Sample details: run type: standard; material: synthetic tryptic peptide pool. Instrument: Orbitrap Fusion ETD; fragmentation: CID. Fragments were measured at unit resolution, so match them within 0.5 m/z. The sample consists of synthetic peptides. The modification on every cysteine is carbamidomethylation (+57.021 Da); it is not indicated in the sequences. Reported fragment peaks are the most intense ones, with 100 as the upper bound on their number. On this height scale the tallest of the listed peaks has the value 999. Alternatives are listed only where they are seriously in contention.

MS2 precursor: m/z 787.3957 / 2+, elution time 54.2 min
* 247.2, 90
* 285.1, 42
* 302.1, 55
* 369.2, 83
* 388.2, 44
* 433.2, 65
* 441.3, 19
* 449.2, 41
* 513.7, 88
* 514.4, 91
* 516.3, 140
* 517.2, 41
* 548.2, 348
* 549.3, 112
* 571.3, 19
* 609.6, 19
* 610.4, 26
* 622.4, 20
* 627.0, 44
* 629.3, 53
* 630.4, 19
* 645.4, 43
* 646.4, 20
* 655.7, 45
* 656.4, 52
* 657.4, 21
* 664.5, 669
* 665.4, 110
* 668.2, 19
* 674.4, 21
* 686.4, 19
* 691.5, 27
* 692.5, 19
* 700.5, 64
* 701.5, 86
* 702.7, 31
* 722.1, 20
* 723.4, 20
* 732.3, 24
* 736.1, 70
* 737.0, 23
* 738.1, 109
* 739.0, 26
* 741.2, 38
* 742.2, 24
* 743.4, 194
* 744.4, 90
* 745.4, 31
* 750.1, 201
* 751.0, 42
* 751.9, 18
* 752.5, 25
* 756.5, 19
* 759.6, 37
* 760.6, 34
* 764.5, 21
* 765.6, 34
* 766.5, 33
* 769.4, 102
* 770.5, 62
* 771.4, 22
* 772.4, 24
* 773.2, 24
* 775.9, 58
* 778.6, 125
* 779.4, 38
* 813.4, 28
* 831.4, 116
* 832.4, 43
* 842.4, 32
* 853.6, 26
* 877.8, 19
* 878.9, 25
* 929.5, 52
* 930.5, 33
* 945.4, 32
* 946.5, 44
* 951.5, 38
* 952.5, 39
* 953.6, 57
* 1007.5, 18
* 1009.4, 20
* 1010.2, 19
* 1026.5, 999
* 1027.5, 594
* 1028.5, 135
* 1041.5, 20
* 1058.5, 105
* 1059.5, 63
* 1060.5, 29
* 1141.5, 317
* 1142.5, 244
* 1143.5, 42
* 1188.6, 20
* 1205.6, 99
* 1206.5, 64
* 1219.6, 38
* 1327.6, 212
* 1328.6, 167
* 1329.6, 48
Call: VFWDPSVNLFGHVG (very strong, 99%)
Modifications: none | Chemical formula: C76H104N18O19 | Calculated monoisotopic mass: 1572.7725 Da | Mass error: +2.8 ppm | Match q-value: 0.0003 | Precursor neutral mass: 1572.777 Da | Stretches of unproven order: G11-V13
Annotated peaks:
y4 369.2
y5 516.3
y6 629.3
y7 743.4
y8 842.4
y9 929.5
y10 1026.5
y10^2 513.7
y11 1141.5
y12 1327.6
y12^2 664.5
y13^2 738.1
b2 247.2
b3 433.2
b4 548.2
b5 645.4
b6 732.3
b7 831.4
b8 945.4
b9 1058.5
b10 1205.6
b13^2 750.1
b7-18 813.4
b9-17 1041.5
b10-17 1188.6
p-18^2 778.6
y5 M+1 517.2
b4 M+1 549.3
y6 M+1 630.4
b5 M+1 646.4
y7 M+1 744.4
b7 M+1 832.4
y9 M+1 930.5
y10 M+1 1027.5
b9 M+1 1059.5
y11 M+1 1142.5
b10 M+1 1206.5
y12 M+1 1328.6